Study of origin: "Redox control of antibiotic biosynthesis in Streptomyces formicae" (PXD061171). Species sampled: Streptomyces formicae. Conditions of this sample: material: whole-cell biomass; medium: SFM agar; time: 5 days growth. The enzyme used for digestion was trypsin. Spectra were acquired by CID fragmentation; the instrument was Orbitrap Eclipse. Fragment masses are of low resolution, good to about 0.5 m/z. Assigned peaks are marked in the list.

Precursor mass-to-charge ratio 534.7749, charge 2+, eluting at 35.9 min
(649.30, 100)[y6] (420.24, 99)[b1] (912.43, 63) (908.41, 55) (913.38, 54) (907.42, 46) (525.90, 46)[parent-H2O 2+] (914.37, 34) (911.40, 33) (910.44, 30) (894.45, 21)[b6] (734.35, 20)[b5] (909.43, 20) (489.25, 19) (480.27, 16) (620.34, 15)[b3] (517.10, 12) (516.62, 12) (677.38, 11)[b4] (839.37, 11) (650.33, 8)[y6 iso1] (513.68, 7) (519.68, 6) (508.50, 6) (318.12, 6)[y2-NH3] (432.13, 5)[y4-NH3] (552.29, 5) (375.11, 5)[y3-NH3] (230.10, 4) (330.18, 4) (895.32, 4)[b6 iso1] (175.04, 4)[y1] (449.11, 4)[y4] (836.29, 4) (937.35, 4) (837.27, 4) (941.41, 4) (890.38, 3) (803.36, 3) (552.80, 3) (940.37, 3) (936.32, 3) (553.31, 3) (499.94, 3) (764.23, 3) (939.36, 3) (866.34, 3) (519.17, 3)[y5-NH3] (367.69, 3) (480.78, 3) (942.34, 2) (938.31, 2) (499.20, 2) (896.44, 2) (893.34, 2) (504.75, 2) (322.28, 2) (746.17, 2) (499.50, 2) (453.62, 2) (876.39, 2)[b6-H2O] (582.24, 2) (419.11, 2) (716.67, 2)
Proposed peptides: {"(tmtpro)-DLSGGC(cam)R": 0.95}
Mods: a TMTpro tag on the N-terminus and carbamidomethylation on C6; Formula: C36[13C]7H74N12[15N]2O15S; Calculated mass: 1067.5354 Da; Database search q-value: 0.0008; Protein match: Secreted protein (KY5_0072c, A0A291Q0D2); Residues: 155-161; Observed mass: 1067.535 Da